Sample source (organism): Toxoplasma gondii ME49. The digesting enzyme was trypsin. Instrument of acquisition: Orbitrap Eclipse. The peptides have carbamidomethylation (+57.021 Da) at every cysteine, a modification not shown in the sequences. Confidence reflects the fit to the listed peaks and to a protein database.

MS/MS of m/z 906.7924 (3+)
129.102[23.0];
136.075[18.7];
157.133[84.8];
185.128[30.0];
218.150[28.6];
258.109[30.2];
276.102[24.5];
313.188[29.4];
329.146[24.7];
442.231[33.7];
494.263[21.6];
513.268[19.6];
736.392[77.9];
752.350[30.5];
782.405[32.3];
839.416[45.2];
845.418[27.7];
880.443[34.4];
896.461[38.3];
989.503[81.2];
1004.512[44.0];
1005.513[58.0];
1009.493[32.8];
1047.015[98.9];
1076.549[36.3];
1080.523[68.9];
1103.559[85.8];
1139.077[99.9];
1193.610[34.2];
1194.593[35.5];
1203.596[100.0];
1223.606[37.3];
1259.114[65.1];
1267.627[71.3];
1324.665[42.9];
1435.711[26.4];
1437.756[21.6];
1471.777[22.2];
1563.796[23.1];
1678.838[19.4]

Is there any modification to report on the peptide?
The answer is no.

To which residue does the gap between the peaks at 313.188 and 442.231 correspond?
They sit 129.043 apart, and that matches glutamate (E) (residue mass 129.043).

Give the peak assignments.
129.102  y_1-H2O
157.133  a_2
185.128  b_2
218.150  y_2
258.109  internal QE
313.188  b_3
329.146  internal QEA
442.231  b_4
494.263  y_4
513.268  b_5
752.350  y_6
782.405  y_13²⁺
845.418  y_21³⁺
880.443  y_7
896.461  y_15²⁺
989.503  y_16²⁺
1009.493  y_8
1047.015  y_17²⁺
1080.523  y_9
1103.559  y_18²⁺
1139.077  y_19²⁺
1193.610  y_10
1194.593  y_20-H2O²⁺
1203.596  y_20²⁺
1259.114  y_21-NH3²⁺
1267.627  y_21²⁺
1435.711  y_12
1563.796  y_13
1678.838  y_14

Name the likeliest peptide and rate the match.
AIQEALDWLDKNQLAEKEEFEAK
Match probability: 99%